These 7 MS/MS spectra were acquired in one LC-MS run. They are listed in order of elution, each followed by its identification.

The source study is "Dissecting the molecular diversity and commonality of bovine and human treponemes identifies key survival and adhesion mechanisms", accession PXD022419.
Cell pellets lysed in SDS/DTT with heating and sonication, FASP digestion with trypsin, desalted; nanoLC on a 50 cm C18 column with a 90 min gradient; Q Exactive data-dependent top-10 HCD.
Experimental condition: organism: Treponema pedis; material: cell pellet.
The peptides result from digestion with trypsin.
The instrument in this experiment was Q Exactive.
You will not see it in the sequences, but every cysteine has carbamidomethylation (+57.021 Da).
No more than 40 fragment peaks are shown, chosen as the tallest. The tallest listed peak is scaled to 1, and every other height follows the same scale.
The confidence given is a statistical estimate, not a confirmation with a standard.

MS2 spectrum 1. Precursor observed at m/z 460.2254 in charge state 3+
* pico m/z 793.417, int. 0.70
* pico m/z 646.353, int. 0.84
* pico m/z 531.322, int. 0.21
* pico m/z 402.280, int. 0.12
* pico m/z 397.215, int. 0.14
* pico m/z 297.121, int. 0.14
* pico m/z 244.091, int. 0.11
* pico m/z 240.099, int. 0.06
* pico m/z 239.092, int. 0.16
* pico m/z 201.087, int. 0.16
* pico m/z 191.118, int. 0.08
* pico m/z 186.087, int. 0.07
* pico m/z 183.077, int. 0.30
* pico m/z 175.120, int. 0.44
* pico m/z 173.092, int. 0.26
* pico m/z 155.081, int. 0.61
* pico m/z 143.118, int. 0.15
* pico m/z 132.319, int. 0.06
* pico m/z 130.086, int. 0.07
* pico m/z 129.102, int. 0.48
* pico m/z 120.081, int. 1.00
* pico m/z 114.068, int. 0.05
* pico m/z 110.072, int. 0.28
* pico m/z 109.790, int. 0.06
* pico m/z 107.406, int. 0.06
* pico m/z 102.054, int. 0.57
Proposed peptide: EAENAAFDEVKR 0.99
Modifications: none
Molecular formula: C58H91N17O22
Cleavages seen: 6 of 11
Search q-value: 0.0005
Protein match: Flagellar assembly protein FliH (fliH, S6A8X3)
Residues: 82-93
Identified fragments: imm(F) 120.081, y_5 646.353, y_6 793.417, a_1 102.054, y_1 175.120, b_2-H2O 183.077, a_2 173.092, y_4 531.322, b_2 201.087, y_6++ 397.215, y_3 402.280, int. EN 244.091, int. NA 186.087

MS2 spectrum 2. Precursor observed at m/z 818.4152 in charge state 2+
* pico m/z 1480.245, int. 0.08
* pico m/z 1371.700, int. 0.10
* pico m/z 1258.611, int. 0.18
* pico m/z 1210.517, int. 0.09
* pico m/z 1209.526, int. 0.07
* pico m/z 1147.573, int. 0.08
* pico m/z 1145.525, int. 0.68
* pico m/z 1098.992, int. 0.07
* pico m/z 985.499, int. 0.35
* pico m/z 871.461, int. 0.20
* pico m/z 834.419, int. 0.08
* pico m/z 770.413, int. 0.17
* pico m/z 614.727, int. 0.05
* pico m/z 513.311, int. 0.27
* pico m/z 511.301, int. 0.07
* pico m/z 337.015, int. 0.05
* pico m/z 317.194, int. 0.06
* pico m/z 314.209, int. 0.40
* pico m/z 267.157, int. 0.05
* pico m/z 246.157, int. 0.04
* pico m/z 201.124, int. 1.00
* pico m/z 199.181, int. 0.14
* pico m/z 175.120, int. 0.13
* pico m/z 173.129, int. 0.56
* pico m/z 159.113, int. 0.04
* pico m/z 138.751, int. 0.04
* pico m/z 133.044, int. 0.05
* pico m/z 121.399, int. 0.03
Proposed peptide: TVIICNTSSM(ox)PVAAR 0.99
Modifications: oxidation on M10
Molecular formula: C67H118N20O23S2
Cleavages seen: 8 of 14
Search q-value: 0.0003
Identified fragments: b_2 201.124, a_2 173.129, b_3 314.209, y_5 513.311, y_9-CH4SO 871.461, y_8-CH4SO 770.413, y_1 175.120, y_13-CH4SO 1371.700, y_8 834.419, y_11 1209.526, y_3 317.194, imm(C(cam)) 133.044, y_2 246.157

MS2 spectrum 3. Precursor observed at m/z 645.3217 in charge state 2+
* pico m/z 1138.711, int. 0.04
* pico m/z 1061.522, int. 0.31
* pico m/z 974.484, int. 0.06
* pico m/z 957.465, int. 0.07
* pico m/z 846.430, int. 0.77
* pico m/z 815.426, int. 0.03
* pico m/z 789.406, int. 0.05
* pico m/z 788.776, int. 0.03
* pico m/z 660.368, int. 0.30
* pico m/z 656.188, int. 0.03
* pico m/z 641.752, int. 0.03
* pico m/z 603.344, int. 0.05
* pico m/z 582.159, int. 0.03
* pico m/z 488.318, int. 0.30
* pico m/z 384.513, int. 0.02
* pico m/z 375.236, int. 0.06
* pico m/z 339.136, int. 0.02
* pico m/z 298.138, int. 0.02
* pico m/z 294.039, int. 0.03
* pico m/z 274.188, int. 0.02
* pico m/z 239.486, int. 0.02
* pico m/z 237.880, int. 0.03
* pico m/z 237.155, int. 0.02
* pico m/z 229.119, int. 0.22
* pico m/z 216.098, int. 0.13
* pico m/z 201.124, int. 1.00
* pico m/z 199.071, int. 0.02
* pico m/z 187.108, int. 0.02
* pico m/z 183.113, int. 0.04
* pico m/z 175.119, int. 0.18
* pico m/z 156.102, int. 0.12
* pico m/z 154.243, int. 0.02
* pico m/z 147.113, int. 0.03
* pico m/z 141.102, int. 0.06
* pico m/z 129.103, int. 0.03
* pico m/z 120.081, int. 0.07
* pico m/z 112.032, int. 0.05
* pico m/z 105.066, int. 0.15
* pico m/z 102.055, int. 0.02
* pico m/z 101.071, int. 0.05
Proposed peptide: DISQGEGDLTVR 0.99
Modifications: none
Molecular formula: C52H88N16O22
Cleavages seen: 10 of 11
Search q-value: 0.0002
Identified fragments: a_2 201.124, y_8 846.430, y_10 1061.522, y_6 660.368, y_4 488.318, b_2 229.119, y_1 175.119, int. SQ 216.098, y_9-NH3 957.465, y_9 974.484, y_3 375.236, y_7 789.406, imm(Q) 101.071, y_5 603.344, y_2 274.188, b_3-H2O 298.138, imm(E) 102.055

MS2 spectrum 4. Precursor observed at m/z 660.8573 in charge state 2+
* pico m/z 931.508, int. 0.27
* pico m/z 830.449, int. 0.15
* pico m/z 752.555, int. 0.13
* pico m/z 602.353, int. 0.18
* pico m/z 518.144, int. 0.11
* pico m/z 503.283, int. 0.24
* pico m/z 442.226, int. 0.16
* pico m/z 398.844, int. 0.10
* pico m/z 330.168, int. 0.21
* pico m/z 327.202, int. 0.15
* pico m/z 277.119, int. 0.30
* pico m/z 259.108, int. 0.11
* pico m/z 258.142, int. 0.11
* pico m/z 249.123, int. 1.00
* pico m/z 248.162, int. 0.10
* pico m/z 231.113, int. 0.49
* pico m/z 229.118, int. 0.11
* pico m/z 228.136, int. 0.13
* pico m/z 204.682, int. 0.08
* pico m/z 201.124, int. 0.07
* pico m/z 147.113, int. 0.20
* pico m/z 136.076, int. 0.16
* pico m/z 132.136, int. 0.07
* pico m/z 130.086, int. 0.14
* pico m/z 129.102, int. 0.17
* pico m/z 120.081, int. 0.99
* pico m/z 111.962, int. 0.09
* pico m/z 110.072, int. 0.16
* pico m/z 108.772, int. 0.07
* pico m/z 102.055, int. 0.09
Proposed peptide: EFLTDIVNIEK 0.99
Modifications: none
Molecular formula: C60H97N13O20
Cleavages seen: 5 of 10
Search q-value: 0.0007
Protein match: diguanylate cyclase (TPE_2786, S6A2C8)
Residues: 1273-1283
Identified fragments: a_2 249.123, imm(F) 120.081, b_2 277.119, y_8 931.508, y_4 503.283, int. LTD 330.168, y_1 147.113, y_5 602.353, y_1-H2O 129.102, int. IVN 327.202, y_1-NH3 130.086, int. NI 228.136, b_2-H2O 259.108, y_2-H2O 258.142, int. DI 229.118, a_1 102.055, int. DI-CO 201.124

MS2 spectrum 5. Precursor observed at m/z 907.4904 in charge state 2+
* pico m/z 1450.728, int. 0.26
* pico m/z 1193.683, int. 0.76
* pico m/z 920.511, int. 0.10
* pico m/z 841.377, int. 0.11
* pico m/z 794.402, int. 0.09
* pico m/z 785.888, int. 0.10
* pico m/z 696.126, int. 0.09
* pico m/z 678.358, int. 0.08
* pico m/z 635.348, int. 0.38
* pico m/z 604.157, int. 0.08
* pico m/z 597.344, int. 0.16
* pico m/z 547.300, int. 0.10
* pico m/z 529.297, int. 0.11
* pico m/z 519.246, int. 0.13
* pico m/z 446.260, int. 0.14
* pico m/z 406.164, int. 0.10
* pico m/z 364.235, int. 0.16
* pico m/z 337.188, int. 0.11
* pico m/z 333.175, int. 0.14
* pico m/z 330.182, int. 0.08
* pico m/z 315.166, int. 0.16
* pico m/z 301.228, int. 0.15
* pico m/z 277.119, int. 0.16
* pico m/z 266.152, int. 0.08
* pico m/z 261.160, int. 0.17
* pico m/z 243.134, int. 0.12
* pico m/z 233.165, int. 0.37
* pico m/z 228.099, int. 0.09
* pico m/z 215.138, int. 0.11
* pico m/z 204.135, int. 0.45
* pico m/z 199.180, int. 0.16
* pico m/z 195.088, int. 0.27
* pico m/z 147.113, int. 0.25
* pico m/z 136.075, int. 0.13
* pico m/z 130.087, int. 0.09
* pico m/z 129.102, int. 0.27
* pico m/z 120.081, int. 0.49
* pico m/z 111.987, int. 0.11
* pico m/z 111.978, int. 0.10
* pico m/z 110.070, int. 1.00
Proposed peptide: IIHGEGALEFLSTLEGK 0.99
Modifications: none
Molecular formula: C82H132N20O26
Cleavages seen: 8 of 16
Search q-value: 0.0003
Protein match: Iron-containing alcohol dehydrogenase (TPE_0336, S5ZJU8)
Residues: 12-28
Identified fragments: imm(H) 110.070, imm(F) 120.081, y_2 204.135, int. FL-CO 233.165, y_1-H2O 129.102, int. HG 195.088, y_14 1450.728, y_1 147.113, int. FL 261.160, y_3-H2O 315.166, b_3 364.235, int. EF 277.119, a_2 199.180, y_4 446.260, y_3 333.175, int. LE 243.134, int. TL 215.138, y_5-H2O 529.297, y_15-NH3++ 785.888, y_5 547.300, y_15++ 794.402, y_1-NH3 130.087, b_7 678.358

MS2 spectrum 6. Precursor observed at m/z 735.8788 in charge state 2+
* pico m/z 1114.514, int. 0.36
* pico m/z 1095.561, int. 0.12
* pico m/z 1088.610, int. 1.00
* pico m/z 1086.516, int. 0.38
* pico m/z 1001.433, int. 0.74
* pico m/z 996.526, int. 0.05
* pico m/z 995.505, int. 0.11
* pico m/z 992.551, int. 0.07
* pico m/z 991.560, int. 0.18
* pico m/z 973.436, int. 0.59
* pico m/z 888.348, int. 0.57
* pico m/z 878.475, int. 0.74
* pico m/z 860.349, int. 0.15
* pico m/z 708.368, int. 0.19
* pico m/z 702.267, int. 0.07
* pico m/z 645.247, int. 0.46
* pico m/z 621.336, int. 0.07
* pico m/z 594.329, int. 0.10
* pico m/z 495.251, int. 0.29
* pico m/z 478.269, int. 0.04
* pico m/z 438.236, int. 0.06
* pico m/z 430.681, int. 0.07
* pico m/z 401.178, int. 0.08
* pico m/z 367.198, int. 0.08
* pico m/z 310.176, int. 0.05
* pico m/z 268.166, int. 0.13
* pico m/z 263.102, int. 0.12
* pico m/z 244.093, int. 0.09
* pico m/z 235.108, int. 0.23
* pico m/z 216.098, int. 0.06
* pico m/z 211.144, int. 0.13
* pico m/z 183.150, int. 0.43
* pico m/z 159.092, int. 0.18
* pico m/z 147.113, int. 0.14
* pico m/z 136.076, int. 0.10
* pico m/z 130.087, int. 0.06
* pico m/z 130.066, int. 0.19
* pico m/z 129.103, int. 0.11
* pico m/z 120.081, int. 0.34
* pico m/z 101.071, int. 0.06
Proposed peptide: DFISQIQYDITK 0.90
Modifications: none
Molecular formula: C67H103N15O22
Cleavages seen: 3 of 11
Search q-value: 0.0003
Protein match: Uncharacterized protein (TPE_0320, S6A2M9)
Residues: 288-299
Identified fragments: imm(F) 120.081, a_2 235.108, y_1 147.113, b_2 263.102, y_9 1095.561, y_1-H2O 129.103, imm(Y) 136.076, y_5-H2O 621.336, y_1-NH3 130.087, imm(Q) 101.071

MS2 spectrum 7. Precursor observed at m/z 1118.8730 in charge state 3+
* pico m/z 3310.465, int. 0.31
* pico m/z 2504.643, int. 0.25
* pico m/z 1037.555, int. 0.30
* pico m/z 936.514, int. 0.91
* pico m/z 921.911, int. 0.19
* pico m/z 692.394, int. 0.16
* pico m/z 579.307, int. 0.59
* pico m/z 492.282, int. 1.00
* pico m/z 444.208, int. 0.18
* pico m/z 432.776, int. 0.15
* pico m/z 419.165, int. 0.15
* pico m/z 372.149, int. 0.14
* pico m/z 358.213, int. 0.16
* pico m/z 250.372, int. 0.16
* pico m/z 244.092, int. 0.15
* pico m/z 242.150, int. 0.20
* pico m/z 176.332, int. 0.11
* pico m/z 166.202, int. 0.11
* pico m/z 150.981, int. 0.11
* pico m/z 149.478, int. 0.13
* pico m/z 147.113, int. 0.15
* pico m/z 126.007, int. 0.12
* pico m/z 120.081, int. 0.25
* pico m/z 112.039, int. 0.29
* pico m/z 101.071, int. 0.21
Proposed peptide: DM(ox)RPSGNLQIQNEQDADEFLTPFLSPFTK 0.90
Modifications: oxidation on M2
Molecular formula: C147H224N38O50S
Cleavages seen: 8 of 28
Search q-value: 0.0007
Protein match: Chemotaxis protein CheW (cheW-1, S6A3I6)
Residues: 238-266
Identified fragments: y_4 492.282, y_8 936.514, y_5 579.307, y_9 1037.555, imm(F) 120.081, imm(Q) 101.071, int. LQ 242.150, b_8++ 444.208, y_6 692.394, int. PFL 358.213, b_3 419.165, int. NE 244.092, y_1 147.113, int. QNE 372.149